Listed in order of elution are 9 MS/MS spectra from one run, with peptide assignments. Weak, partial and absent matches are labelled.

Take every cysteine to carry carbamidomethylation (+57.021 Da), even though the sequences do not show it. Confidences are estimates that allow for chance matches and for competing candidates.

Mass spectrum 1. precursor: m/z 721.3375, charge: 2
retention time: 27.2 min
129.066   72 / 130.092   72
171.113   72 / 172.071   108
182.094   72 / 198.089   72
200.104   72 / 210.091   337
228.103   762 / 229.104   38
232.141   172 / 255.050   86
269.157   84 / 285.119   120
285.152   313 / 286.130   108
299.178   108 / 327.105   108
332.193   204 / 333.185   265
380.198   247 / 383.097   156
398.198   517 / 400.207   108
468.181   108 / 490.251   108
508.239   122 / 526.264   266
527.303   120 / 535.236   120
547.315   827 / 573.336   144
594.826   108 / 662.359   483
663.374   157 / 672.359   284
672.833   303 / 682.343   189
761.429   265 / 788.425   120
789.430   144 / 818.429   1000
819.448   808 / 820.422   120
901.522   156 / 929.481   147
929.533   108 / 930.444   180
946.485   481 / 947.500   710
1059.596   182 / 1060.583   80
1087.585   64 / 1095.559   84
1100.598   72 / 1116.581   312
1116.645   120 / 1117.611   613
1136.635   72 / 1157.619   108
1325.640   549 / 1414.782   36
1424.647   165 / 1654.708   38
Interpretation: S(ph)SAGLQGVDTLTGR (prob. 0.75); SS(ph)AGLQGVDTLTGR (prob. 0.20)
These differ only in where the modification sits.
Annotation for the first candidate: y2 at 232.14, b4-H3PO4 at 285.12, y3 at 333.19, b4 at 383.10, b5-H3PO4 at 398.20, b6-H3PO4 at 526.26, y5 at 547.32, y6 at 662.36, parent-H3PO4++ at 672.36, b8-H3PO4 at 682.34, y7 at 761.43, y8 at 818.43, y9-NH3 at 929.48, y9 at 946.49, y10 at 1059.60, y11 at 1116.58

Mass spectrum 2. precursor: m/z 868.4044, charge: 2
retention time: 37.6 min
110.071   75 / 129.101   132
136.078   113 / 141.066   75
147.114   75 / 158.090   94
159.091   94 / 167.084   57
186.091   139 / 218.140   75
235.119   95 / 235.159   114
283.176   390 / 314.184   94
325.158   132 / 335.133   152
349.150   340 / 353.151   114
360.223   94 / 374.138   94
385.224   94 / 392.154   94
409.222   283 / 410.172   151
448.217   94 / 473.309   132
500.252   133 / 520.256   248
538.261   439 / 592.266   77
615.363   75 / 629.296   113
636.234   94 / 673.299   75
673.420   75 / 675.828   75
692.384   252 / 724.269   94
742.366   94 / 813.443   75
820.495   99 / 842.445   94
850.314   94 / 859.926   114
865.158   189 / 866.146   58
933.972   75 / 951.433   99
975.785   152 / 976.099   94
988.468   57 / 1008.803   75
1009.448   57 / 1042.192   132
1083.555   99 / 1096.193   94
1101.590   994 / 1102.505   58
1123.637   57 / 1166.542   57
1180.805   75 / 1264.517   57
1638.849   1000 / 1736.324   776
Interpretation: KPGHHRGT(ph)KS(ph)TELK (prob. 0.25); KPGHHRGT(ph)KST(ph)ELK (prob. 0.25); KPGHHRGTKS(ph)T(ph)ELK (prob. 0.05); other (prob. 0.45)
These differ only in where the modification sits.
Annotation for the first candidate: immonium H at 110.07, y1-H2O at 129.10, y1 at 147.11, b3 at 283.18, b8 at 951.43

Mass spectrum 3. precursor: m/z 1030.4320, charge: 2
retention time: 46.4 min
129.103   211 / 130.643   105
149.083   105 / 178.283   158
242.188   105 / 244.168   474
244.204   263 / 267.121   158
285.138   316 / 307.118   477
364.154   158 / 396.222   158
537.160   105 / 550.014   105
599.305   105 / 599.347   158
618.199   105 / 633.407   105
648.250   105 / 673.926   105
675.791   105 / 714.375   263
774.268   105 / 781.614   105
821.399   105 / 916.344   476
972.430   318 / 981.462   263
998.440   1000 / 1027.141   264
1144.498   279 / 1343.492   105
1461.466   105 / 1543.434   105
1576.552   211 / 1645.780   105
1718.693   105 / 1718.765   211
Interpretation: KIELDDWEDAADM(ox)ST(ph)PK (prob. 0.65); KIELDDWEDAADM(ox)S(ph)TPK (prob. 0.20)
These differ only in where the modification sits.
Annotation for the first candidate: y1-H2O at 129.10, b2 at 242.19, y2 at 244.17, b5 at 599.35, b6 at 714.38, y6 at 774.27, y8 at 916.34, parent-H3PO4++ at 981.46, parent-CH4SO++ at 998.44, b9 at 1144.50, y13 at 1576.55, b15-H3PO4 at 1718.69

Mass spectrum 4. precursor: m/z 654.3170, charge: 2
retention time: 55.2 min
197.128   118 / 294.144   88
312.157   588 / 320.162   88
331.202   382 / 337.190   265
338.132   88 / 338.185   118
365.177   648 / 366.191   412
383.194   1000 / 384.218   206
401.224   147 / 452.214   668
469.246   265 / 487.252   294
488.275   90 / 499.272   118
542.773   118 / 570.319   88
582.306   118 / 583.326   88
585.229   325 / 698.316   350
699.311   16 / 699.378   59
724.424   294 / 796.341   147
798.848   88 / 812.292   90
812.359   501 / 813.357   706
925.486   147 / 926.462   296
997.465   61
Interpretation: (pyro)-QISALNISS(ph)PSK (prob. 0.85); (pyro)-QISALNIS(ph)SPSK (prob. 0.15)
These differ only in where the modification sits.
PTMs: cyclisation to pyroglutamate on the N-terminus and phosphorylation on S9; Precursor mass error: +1.9 ppm; Intensity explained: 40%
Annotation for the first candidate: a2 at 197.13, b3-H2O at 294.14, b3 at 312.16, y3 at 331.20, b4 at 383.19, y5-H3PO4 at 487.25, y5 at 585.23, y6 at 698.32, y7 at 812.36

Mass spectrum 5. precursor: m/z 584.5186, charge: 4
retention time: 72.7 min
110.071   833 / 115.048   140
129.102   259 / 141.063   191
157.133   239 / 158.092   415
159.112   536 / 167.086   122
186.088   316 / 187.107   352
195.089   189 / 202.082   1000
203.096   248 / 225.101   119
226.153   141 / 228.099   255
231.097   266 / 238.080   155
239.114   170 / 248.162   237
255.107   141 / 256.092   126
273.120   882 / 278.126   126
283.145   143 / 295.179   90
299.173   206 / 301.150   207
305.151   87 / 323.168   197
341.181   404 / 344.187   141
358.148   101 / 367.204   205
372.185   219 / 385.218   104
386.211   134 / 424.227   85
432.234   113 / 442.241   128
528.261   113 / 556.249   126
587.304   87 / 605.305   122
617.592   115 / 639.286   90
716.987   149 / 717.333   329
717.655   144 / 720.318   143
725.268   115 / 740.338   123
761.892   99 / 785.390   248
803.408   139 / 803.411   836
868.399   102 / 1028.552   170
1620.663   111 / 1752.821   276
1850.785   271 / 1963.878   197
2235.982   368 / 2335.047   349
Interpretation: VSNAITEGCAHS(ph)PKPTYGHTK (prob. 0.85); VSNAIT(ph)EGCAHSPKPTYGHTK (prob. 0.10)
These differ only in where the modification sits.
PTMs: phosphorylation on S12; Precursor mass error: -0.5 ppm; Intensity explained: 47%
Annotation for the first candidate: immonium H at 110.07, y1-H2O at 129.10, a2 at 159.11, b2 at 187.11, y2 at 248.16, int SNA-H2O at 255.11, int SNA at 273.12, int NAI at 299.17, b3 at 301.15, int YGH at 358.15, y3-H2O at 367.20, b4 at 372.19, y3 at 385.22, y4-H2O at 424.23, y4 at 442.24, int PTYGH at 556.25, y5 at 605.31, y16+++ at 617.59, y19+++ at 716.99, y7-H2O at 785.39, y7 at 803.41, y9 at 1028.55, y16-H3PO4 at 1752.82, y16 at 1850.79, y17 at 1963.88, y20 at 2235.98, parent at 2335.05

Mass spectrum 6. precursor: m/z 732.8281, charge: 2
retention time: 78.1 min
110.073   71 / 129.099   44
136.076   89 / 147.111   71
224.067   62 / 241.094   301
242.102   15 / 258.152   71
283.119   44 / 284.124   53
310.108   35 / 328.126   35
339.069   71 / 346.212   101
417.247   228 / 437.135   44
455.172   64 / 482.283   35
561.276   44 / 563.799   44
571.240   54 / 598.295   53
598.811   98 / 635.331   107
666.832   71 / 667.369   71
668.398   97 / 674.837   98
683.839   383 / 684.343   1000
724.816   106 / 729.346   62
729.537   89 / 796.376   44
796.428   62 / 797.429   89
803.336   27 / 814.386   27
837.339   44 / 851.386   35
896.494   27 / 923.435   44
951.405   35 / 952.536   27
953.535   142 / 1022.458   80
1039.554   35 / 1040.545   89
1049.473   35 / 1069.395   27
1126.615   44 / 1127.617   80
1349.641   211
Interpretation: NGS(ph)SSGVEHLAAQK (prob. 0.98)
PTMs: phosphorylation on S3; Precursor mass error: +0.7 ppm; Intensity explained: 32%
Annotation: immonium H at 110.07, y1 at 147.11, b3-H3PO4 at 241.09, b4-H3PO4 at 328.13, b3 at 339.07, y3 at 346.21, y4 at 417.25, y11++ at 563.80, b7-H3PO4 at 571.24, y12-H3PO4++ at 598.30, parent-H3PO4++ at 683.84, y7 at 796.43, b9-H3PO4 at 837.34, y9 at 952.54, y10 at 1039.55

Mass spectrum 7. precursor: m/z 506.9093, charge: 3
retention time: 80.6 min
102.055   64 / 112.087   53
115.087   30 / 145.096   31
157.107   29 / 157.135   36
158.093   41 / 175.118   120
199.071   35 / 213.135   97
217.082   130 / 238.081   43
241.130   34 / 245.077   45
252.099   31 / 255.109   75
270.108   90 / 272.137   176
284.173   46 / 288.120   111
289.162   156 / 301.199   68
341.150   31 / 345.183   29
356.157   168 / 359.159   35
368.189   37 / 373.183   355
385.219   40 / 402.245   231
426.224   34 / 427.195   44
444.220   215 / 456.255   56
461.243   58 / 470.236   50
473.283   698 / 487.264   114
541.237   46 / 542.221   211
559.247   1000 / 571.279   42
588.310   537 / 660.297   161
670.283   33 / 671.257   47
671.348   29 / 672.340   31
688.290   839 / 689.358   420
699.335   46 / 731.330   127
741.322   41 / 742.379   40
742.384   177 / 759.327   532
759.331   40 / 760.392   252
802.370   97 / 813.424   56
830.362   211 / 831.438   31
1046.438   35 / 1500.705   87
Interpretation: RTDADEAATDAINR (prob. 0.99)
PTMs: none; Precursor mass error: -0.6 ppm; Intensity explained: 88%
Annotation: immonium E at 102.06, immonium R-NH3 at 112.09, y1-H2O at 157.11, y1-NH3 at 158.09, y1 at 175.12, int TD-H2O at 199.07, int TD at 217.08, b2-NH3 at 241.13, int DE at 245.08, int TDA-H2O at 270.11, y2-NH3 at 272.14, int TDA at 288.12, y2 at 289.16, y6++ at 345.18, b3-NH3 at 356.16, int AATD at 359.16, b3 at 373.18, y3-NH3 at 385.22, y3 at 402.25, b4-NH3 at 427.20, b4 at 444.22, y4-NH3 at 456.26, y4 at 473.28, b5-H2O at 541.24, b5-NH3 at 542.22, b5 at 559.25, y5-NH3 at 571.28, y5 at 588.31, a6 at 660.30, b6-H2O at 670.28, b6-NH3 at 671.26, y6-H2O at 671.35, b6 at 688.29, y6 at 689.36, a7 at 731.33, b7-H2O at 741.32, y7-H2O at 742.38, b7 at 759.33, y7 at 760.39, a8 at 802.37, y8-H2O at 813.42, b8 at 830.36, y8 at 831.44, b10 at 1046.44

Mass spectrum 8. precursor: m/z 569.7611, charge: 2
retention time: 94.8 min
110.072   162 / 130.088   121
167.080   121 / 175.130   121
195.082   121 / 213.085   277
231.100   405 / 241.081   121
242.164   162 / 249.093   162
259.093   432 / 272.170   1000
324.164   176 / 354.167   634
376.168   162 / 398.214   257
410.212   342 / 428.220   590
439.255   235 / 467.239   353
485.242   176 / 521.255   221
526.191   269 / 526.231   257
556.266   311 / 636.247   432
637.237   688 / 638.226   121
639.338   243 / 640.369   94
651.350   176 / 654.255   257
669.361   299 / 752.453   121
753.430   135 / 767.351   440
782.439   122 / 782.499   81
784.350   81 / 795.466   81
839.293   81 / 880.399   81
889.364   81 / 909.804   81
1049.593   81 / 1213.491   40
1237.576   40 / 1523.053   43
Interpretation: EELLQSS(ph)PR (prob. 0.98)
PTMs: phosphorylation on S7; Precursor mass error: +0.8 ppm; Intensity explained: 49%
Annotation: a2 at 231.10, b2-H2O at 241.08, b2 at 259.09, y2 at 272.17, b3-H2O at 354.17, y4-H3PO4 at 428.22, y5-H2O at 636.25, y5-NH3 at 637.24, y5 at 654.26, y6-H3PO4 at 669.36, y6 at 767.35, y7-H3PO4 at 782.44

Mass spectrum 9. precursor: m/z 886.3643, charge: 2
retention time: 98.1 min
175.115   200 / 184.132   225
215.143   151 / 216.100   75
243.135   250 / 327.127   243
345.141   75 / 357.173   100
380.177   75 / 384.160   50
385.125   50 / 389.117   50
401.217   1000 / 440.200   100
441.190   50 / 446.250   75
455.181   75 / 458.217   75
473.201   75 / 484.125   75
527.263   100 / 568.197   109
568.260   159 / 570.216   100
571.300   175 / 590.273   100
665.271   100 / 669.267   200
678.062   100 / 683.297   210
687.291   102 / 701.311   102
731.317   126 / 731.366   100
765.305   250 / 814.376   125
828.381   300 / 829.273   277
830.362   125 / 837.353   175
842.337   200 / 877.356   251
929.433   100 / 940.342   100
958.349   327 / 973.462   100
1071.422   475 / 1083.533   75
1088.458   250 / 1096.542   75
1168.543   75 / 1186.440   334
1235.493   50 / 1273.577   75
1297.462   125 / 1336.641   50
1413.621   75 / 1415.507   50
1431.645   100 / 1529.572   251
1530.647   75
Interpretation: IEGGTQDLECTS(ph)PER (prob. 0.90); IEGGTQDLECT(ph)SPER (prob. 0.05)
These differ only in where the modification sits.
PTMs: phosphorylation on S12; Precursor mass error: +0.5 ppm; Intensity explained: 51%
Annotation for the first candidate: a2 at 215.14, int GGT at 216.10, b2 at 243.14, int TQD at 345.14, b4 at 357.17, y3 at 401.22, b5 at 458.22, y5 at 669.27, b7-H2O at 683.30, b7 at 701.31, y6-H3PO4 at 731.32, y13++ at 765.31, parent-H2O++ at 877.36, y7 at 958.35, y8 at 1071.42, y9-H3PO4 at 1088.46, y9 at 1186.44, y10-NH3 at 1297.46, y13-H3PO4 at 1431.65, y13 at 1529.57

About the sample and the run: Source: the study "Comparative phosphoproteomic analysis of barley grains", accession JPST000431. Sample details: organism: Hordeum vulgare; material: seed embryo; extract: phosphopeptide enrichment (HAMMOC). Protease: trypsin. Acquisition was done on TripleTOF 5600.